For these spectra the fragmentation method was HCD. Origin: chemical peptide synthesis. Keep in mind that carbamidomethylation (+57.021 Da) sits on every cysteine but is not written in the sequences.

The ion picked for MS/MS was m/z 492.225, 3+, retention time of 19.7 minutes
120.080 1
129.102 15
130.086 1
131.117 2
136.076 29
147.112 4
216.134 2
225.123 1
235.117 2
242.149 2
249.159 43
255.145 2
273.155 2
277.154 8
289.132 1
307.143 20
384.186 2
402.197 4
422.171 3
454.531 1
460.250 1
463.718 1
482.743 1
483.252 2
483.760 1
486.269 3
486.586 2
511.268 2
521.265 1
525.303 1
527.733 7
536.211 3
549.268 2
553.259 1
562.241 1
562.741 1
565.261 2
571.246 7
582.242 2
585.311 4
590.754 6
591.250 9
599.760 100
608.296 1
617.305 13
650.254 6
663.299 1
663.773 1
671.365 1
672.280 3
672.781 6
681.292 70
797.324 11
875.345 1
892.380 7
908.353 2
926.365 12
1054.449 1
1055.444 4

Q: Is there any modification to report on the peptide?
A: Negative.

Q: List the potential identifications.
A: LYGSKEFNNDCK - 99%

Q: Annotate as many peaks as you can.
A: 120.080 F immonium | 129.102 y_1-H2O | 130.086 y_1-NH3 | 136.076 Y immonium | 147.112 y_1 | 216.134 SK internal | 249.159 a_2 | 255.145 GSK-H2O internal | 273.155 GSK internal | 277.154 b_2 | 289.132 y_2-H2O | 307.143 y_2 | 402.197 GSKE internal | 422.171 y_3 | 454.531 y_11^3+ | 527.733 y_8^2+ | 536.211 y_4 | 562.241 y_9-H2O^2+ | 562.741 y_9-NH3^2+ | 571.246 y_9^2+ | 590.754 y_10-H2O^2+ | 591.250 y_10-NH3^2+ | 599.760 y_10^2+ | 650.254 y_5 | 672.280 y_11-H2O^2+ | 672.781 y_11-NH3^2+ | 681.292 y_11^2+ | 797.324 y_6 | 908.353 y_7-H2O | 926.365 y_7